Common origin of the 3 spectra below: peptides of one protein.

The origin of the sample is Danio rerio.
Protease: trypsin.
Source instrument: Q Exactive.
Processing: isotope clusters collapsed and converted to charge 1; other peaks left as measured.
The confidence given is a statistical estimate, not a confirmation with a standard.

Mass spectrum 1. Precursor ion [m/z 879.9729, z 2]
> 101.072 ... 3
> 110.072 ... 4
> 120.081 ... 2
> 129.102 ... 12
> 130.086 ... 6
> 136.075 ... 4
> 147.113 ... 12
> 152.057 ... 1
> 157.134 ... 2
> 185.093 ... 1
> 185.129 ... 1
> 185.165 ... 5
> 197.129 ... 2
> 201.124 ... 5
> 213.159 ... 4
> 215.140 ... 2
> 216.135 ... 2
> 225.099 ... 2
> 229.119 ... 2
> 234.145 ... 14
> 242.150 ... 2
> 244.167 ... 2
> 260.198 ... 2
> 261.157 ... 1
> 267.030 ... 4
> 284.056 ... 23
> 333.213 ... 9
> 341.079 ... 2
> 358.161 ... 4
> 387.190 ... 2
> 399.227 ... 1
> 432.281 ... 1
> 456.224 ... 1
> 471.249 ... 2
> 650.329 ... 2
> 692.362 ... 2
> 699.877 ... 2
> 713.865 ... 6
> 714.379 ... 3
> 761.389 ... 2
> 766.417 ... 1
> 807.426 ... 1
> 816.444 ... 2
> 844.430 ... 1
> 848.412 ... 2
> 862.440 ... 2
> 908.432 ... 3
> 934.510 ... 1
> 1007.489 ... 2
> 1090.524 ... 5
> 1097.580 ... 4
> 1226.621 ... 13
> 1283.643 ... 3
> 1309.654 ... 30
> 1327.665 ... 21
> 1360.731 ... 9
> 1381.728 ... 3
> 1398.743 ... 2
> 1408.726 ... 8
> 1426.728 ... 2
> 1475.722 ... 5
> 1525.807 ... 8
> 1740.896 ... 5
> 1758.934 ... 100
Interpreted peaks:
147.113: y1 +K
234.145: y2 +S
333.213: y3 +V
432.281: y4 +V
1360.731: y11
1475.722: y12 +D
213.159: b2 +VL
399.227: b4 +AD
934.510: b8
1097.580: b9 +Y
1226.621: b10 +E
1327.665: b11 +T
1426.728: b12 +V
713.865: b12^2+
1525.807: b13 +V
129.102: y1-H2O
130.086: y1-NH3
216.135: y2-H2O
807.426: y7-H2O
1309.654: b11-H2O
1408.726: b12-H2O
185.165: a2
1398.743: a12
1758.934: parent
157.134: internal-LA-CO
185.129: internal-LA
201.124: internal-TV
229.119: internal-DI
110.072: imm H
136.075: imm Y
Top candidate: VLADIREHYETVVSK [99%]

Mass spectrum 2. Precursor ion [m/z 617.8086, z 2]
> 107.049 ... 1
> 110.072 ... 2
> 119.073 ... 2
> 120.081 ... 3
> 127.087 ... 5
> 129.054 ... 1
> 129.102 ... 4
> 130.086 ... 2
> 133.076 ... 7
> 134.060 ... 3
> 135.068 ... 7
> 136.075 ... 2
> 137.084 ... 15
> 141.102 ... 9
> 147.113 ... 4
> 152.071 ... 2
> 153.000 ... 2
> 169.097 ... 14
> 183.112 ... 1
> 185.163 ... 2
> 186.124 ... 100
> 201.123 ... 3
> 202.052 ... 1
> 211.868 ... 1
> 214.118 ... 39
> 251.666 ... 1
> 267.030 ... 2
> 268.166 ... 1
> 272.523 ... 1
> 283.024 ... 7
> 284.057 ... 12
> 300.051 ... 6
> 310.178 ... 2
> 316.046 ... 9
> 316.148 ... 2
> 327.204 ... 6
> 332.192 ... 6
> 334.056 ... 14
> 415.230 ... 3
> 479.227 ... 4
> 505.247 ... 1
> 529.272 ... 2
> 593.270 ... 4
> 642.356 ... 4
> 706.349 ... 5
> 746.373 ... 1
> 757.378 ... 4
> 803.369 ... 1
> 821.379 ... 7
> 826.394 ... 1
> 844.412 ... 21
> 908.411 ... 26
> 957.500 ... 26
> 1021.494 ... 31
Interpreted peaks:
147.113: y1 +K
332.192: y3 +GQ
479.227: y4 +M(+15.99)
593.270: y5 +N
706.349: y6 +L
821.379: y7 +D
908.411: y8 +S
1021.494: y9 +L
214.118: b2 +NV
327.204: b3 +L
129.102: y1-H2O
130.086: y1-NH3
415.230: y4-CH4SO
529.272: y5-CH4SO
642.356: y6-CH4SO
757.378: y7-CH4SO
803.369: y7-H2O
844.412: y8-CH4SO
957.500: y9-CH4SO
310.178: b3-NH3
186.124: a2
183.112: internal-LS-H2O
201.123: internal-LS
316.148: internal-LSD
Top candidate: NVLSDLNM(+15.99)GQK [99%]

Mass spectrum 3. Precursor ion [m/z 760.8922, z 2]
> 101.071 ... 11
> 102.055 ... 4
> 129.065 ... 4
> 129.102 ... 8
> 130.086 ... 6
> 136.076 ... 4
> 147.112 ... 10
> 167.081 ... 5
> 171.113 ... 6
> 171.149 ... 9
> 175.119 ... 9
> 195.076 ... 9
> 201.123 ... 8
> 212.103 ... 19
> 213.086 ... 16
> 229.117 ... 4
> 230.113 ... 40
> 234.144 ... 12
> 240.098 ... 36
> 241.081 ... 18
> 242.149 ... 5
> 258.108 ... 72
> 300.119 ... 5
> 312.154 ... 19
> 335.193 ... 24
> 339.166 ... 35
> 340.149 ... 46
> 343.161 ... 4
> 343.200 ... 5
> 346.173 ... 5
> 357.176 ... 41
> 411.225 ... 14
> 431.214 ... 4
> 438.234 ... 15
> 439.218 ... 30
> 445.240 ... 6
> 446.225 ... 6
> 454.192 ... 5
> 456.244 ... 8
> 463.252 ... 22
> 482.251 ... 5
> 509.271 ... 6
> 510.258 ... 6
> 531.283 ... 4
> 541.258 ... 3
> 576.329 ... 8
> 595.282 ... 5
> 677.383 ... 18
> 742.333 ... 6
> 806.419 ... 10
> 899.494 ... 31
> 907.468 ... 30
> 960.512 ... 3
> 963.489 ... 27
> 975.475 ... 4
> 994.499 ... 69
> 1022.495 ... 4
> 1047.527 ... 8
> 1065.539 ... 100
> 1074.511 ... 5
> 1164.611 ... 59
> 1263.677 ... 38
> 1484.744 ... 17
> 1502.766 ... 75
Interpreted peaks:
147.112: y1 +K
234.144: y2 +S
335.193: y3 +T
463.252: y4 +Q
576.329: y5 +L
677.383: y6 +T
806.419: y7 +E
907.468: y8 +T
994.499: y9 +S
1065.539: y10 +A
1164.611: y11 +V
1263.677: y12 +V
258.108: b2 +QE
357.176: b3 +V
456.244: b4 +V
129.102: y1-H2O
130.086: y1-NH3
445.240: y4-H2O
446.225: y4-NH3
1047.527: y10-H2O
240.098: b2-H2O
241.081: b2-NH3
339.166: b3-H2O
340.149: b3-NH3
438.234: b4-H2O
439.218: b4-NH3
509.271: b5-H2O
510.258: b5-NH3
101.071: a1
230.113: a2
171.113: internal-VA
201.123: internal-EV-CO
229.117: internal-EV
242.149: internal-LQ
102.055: imm E
Top candidate: QEVVASTETLQTSK [99%]

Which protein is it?
Si:dkeyp-113d7.4 protein (krt1-19e, Q1JQ08).

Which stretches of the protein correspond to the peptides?
NVLSDLNMGQK (239-249), VLADIREHYETVVSK (299-313), QEVVASTETLQTSK (331-344).

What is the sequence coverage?
Together they cover 40 out of 488 residues (8%).